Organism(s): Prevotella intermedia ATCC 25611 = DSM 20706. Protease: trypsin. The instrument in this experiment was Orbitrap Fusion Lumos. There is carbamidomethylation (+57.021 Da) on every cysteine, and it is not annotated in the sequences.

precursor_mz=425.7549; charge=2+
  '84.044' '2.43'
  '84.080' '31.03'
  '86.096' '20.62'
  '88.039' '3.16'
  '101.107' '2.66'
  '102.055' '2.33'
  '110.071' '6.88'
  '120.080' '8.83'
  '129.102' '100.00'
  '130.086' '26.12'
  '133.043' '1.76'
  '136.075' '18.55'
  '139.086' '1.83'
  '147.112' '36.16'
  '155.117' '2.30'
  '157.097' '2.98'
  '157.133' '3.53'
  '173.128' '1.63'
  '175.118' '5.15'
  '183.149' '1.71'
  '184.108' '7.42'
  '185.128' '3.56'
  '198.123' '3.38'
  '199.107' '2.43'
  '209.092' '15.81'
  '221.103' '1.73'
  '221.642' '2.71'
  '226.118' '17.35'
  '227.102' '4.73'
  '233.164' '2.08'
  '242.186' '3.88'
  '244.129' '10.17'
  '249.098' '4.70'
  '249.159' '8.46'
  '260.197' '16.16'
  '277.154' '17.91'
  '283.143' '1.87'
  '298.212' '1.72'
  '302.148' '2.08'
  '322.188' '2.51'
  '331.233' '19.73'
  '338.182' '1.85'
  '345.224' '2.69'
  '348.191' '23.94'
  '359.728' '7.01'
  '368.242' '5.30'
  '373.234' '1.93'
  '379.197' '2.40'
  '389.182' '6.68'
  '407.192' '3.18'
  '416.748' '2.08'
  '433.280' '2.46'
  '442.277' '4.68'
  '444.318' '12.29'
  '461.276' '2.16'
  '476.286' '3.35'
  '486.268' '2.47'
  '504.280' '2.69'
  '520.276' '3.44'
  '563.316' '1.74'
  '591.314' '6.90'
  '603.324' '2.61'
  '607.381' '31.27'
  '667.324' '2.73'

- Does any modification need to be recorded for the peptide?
  No, none.

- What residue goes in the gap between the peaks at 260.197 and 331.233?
  The residue matching the gap of 71.036 is alanine (A), residue mass 71.037.

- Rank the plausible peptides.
  DKYLALK
Match confidence: 0.99
Runners-up: none

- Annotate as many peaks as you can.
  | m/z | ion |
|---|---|
| 84.080 | Imm-K-NH3 |
| 86.096 | Imm-L/I |
| 88.039 | a1+ |
| 101.107 | Imm-K |
| 129.102 | y1-H2O+ |
| 130.086 | y1-NH3+ |
| 136.075 | Imm-Y |
| 147.112 | y1+ |
| 157.133 | int. LA-CO |
| 185.128 | int. LA |
| 226.118 | b2-H2O+ |
| 227.102 | b2-NH3+ |
| 242.186 | y2-H2O+ |
| 244.129 | b2+ |
| 249.159 | int. YL-CO |
| 260.197 | y2+ |
| 277.154 | int. YL |
| 298.212 | int. LAL |
| 331.233 | y3+ |
| 348.191 | int. YLA |
| 359.728 | y6-NH3++ |
| 368.242 | y6++ |
| 379.197 | a3+ |
| 389.182 | b3-H2O+ |
| 407.192 | b3+ |
| 416.748 | parent-H2O++ |
| 444.318 | y4+ |
| 461.276 | int. YLAL |
| 476.286 | int. KYLA |
| 520.276 | b4+ |
| 563.316 | a5+ |
| 591.314 | b5+ |
| 607.381 | y5+ |

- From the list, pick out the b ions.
  b2, b3, b4 and b5.